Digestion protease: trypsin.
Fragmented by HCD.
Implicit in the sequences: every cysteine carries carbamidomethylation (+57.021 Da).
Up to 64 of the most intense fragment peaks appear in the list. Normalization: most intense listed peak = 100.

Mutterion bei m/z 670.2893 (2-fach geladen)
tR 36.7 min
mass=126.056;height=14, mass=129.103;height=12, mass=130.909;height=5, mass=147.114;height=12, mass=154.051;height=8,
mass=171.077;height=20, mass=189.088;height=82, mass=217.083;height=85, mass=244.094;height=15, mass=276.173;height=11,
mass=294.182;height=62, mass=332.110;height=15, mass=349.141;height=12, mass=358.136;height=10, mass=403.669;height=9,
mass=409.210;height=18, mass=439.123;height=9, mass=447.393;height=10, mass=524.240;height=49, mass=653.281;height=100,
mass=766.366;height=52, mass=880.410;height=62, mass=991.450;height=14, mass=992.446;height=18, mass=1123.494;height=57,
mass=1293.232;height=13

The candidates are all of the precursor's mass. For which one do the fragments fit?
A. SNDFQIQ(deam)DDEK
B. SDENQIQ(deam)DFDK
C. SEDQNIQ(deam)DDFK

C, SEDQNIQ(deam)DDFK.

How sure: secure
Matched peaks: 653.281 is y5, 217.083 is b2, 189.088 is a2, 294.182 is y2, 880.410 is y7, 1123.494 is y9, 766.366 is y6, 524.240 is y4, 409.210 is y3, 332.110 is b3, 244.094 is DQ internal, 991.450 is y8-NH3, 129.103 is y1-H2O, 147.114 is y1, 276.173 is y2-H2O, 358.136 is DQN internal